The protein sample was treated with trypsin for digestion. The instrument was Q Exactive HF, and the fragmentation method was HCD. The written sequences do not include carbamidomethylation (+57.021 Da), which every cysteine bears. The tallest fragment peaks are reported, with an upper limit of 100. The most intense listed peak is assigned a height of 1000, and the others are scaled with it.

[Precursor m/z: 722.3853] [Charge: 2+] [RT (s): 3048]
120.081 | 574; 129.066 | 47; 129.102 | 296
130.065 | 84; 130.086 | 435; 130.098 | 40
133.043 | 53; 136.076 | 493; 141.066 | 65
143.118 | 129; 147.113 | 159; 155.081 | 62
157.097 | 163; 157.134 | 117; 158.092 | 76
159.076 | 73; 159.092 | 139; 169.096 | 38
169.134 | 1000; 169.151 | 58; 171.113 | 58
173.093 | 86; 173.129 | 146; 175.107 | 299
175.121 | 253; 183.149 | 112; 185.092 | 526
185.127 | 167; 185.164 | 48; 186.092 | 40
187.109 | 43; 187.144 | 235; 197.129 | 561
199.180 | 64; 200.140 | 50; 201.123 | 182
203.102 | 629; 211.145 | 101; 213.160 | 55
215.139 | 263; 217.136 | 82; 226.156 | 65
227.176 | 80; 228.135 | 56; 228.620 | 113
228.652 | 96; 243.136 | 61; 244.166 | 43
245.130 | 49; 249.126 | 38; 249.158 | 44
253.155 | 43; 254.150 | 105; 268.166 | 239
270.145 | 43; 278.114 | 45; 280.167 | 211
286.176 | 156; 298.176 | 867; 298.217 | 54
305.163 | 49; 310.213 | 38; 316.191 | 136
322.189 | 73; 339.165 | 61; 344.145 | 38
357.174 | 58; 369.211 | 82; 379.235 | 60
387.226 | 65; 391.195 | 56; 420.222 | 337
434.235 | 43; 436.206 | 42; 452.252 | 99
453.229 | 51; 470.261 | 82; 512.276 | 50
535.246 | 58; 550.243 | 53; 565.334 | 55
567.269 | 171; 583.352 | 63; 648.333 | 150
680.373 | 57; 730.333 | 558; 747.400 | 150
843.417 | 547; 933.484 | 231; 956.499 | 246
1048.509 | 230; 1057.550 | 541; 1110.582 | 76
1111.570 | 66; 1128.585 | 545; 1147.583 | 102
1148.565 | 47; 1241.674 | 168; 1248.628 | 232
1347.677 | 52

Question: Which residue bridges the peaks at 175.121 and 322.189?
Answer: The separation is 147.068, consistent with phenylalanine (F) at residue mass 147.068.

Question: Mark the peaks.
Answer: [(175.121, "y1"), (322.189, "y2"), (453.229, "y3"), (567.269, "y4"), (730.333, "y5"), (843.417, "y6"), (956.499, "y7"), (1057.550, "y8"), (1128.585, "y9"), (1241.674, "y10"), (203.102, "b2"), (316.191, "b3"), (387.226, "b4"), (158.092, "y1-NH3"), (305.163, "y2-NH3"), (436.206, "y3-NH3"), (550.243, "y4-NH3"), (1110.582, "y9-H2O"), (1111.570, "y9-NH3"), (185.092, "b2-H2O"), (298.176, "b3-H2O"), (369.211, "b4-H2O"), (470.261, "b5-H2O"), (583.352, "b6-H2O"), (175.107, "a2"), (155.081, "int(AT-H2O)"), (157.134, "int(IA-CO)"), (173.093, "int(AT)"), (185.127, "int(IA)"), (187.144, "int(TI-CO)"), (197.129, "int(TI-H2O)"), (199.180, "int(LL-CO)"), (215.139, "int(TI)"), (227.176, "int(LL)"), (268.166, "int(TIA-H2O)"), (278.114, "int(YN)"), (286.176, "int(TIA)"), (391.195, "int(LYN)"), (120.081, "imm(F)"), (136.076, "imm(Y)")]

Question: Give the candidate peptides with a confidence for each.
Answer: TTIATLLYNMFR (almost certain)

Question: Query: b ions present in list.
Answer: b2, b3 and b4.

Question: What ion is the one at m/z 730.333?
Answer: Identity of m/z 730.333: y5 - the last 5 residues (YNMFR), charge 1+.